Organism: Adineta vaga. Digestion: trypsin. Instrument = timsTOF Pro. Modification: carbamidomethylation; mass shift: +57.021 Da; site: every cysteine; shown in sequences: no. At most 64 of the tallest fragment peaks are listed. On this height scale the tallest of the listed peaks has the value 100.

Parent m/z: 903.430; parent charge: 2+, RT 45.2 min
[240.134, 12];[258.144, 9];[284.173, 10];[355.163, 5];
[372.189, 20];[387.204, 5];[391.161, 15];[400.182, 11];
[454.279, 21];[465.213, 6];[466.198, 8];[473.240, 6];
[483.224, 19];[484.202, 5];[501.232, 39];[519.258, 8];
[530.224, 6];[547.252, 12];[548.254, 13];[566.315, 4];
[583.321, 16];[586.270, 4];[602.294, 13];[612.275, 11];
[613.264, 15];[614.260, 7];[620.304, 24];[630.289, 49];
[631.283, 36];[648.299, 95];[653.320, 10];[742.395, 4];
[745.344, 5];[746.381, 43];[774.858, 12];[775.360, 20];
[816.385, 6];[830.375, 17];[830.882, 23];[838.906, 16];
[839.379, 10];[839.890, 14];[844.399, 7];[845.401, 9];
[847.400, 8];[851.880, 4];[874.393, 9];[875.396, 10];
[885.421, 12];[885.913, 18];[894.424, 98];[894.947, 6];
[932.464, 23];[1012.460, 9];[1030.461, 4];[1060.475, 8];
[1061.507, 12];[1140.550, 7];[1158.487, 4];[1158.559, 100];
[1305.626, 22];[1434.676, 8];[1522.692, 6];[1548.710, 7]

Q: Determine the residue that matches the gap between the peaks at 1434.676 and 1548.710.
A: It works out to 114.034, which fits asparagine (N) (residue mass 114.043).

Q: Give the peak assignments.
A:
mz,ion
284.173,y2
454.279,y4
583.321,y5
746.381,y6
932.464,y7
1061.507,y8
1158.559,y9
1305.626,y10
653.320,y10++
1434.676,y11
1548.710,y12
774.858,y12++
838.906,y13++
258.144,b2
372.189,b3
501.232,b4
648.299,b5
745.344,b6
874.393,b7
1060.475,b8
612.275,b9++
1522.692,b12
830.375,b13++
1140.550,y9-H2O
240.134,b2-H2O
355.163,b3-NH3
483.224,b4-H2O
484.202,b4-NH3
630.289,b5-H2O
620.304,a5
894.424,precursor-H2O++
391.161,int NEF
519.258,int KNEF
775.360,y12++ iso1
830.882,b13++ iso1

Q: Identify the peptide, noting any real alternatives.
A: EKNEFPEWYEGLHK (prob. 99%)

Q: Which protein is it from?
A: EF-hand domain-containing protein (EDS130_LOCUS27427, A0A814Z5A9, Adineta ricciae), residues 102 to 115 (shared; other genes: 1).